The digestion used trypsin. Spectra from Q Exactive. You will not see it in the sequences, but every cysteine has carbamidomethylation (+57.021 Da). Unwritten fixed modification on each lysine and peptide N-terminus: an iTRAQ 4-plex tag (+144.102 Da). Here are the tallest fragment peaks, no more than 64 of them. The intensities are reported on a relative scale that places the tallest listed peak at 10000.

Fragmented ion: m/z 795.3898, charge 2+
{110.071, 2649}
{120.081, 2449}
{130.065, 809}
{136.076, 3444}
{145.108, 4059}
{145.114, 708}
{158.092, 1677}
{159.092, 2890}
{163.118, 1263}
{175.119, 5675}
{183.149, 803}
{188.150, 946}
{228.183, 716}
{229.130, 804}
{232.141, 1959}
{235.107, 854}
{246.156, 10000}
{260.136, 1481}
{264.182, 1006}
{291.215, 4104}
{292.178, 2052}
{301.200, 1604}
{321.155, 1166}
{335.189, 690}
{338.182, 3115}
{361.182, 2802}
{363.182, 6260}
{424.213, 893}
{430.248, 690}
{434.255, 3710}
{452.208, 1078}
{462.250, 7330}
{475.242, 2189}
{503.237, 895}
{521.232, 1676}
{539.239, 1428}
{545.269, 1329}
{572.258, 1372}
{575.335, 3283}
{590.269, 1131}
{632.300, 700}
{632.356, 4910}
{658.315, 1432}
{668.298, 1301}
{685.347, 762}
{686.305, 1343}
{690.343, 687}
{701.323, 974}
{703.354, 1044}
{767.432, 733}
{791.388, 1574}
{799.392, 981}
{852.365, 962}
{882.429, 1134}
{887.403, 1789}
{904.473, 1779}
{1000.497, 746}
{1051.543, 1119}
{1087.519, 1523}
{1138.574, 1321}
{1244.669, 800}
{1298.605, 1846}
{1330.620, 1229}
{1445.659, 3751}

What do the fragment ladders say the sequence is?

Given a precursor m/z of 795.3898 and a charge of 2+, the neutral mass equals 1588.765 Da.

Reading from the C-terminal end, the y series starts at water plus a proton (19.018):
y1 175.119: +156.101 = R
y2 246.156: +71.037 = A
y3 361.182: +115.026 = D
y ion 690.343: +329.161 = an open gap
y ion 791.388: +101.045 = T
y ion 904.473: +113.085 = L/I
y ion 1051.543: +147.070 = F
y ion 1138.574: +87.031 = S
y ion 1298.605: +160.031 = C(+57.02)
Difference between MH+ and the last y ion: 291.17 = F with the terminal +144.10

Stepping through the b ions from the N-terminus, beginning from a proton (1.007):
b1 292.178: +291.171 = F with the terminal +144.10
b2 452.208: +160.030 = C(+57.02)
b3 539.239: +87.031 = S
b4 686.305: +147.066 = F
b5 799.392: +113.087 = L/I

So far the sequence reads FCSFLT[329.161]DAR, with masses in place of the unread parts. I and L are not distinguished.

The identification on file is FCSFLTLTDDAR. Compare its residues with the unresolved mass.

329.161: LTD, 329.159 by calculation
Calculated mass 1588.768 Da; observed 1588.765 Da.

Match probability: 99%
Assignments:
* 120.081 = Imm-F
* 145.108 = cleaved tag
* 158.092 = y1-NH3
* 175.119 = y1
* 229.130 = y2-NH3
* 246.156 = y2
* 264.182 = a1
* 292.178 = b1
* 361.182 = y3
* 424.213 = a2
* 452.208 = b2
* 521.232 = b3-H2O
* 539.239 = b3
* 658.315 = a4
* 668.298 = b4-H2O
* 686.305 = b4
* 690.343 = y6
* 791.388 = y7
* 799.392 = b5
* 882.429 = b6-H2O
* 904.473 = y8
* 1051.543 = y9
* 1138.574 = y10
* 1298.605 = y11